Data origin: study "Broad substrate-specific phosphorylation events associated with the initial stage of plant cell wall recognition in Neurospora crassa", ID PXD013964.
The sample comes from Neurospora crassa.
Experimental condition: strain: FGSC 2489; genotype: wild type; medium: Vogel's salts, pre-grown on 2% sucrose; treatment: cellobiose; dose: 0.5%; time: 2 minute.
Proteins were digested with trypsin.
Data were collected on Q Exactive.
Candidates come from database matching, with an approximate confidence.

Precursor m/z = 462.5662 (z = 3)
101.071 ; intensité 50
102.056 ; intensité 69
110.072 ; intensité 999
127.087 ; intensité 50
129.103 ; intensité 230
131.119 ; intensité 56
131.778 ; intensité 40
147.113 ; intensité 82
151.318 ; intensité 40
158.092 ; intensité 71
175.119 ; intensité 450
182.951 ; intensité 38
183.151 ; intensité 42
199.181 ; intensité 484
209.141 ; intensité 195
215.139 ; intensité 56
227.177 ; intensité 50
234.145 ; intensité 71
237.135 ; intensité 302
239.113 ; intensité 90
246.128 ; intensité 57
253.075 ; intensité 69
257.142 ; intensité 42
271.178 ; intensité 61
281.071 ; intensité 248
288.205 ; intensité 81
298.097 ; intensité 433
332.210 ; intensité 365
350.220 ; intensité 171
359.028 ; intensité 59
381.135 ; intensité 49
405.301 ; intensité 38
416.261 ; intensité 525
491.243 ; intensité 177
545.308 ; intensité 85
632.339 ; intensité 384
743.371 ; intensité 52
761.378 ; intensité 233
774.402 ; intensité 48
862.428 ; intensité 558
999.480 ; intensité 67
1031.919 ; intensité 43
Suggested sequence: LLC[Carbamidomethyl]HTESEGALR
Conf.: firm, 99%
Elemental formula: C57H96N18O20S
Calculated mass: 1384.6769 Da
Cleavages seen: 9 of 11
Protein match: Large ribosomal subunit protein uL1m (mrpl1, Q1K699)
Residues: 171-182
Residues whose order the peaks leave open: G9-A10
Interpreted peaks: 110.072 imm(H); 862.428 y8; 416.261 y4; 199.181 a2; 175.119 y1; 298.097 internal-C[Carbamidomethyl]H; 632.339 y6; 761.378 y7; 491.243 y9-H2O 2+; 239.113 internal-HT; 545.308 y5; 288.205 y2; 158.092 y1-NH3; 102.056 imm(E); 999.480 y9; 271.178 y2-NH3; 743.371 y7-H2O; 227.177 b2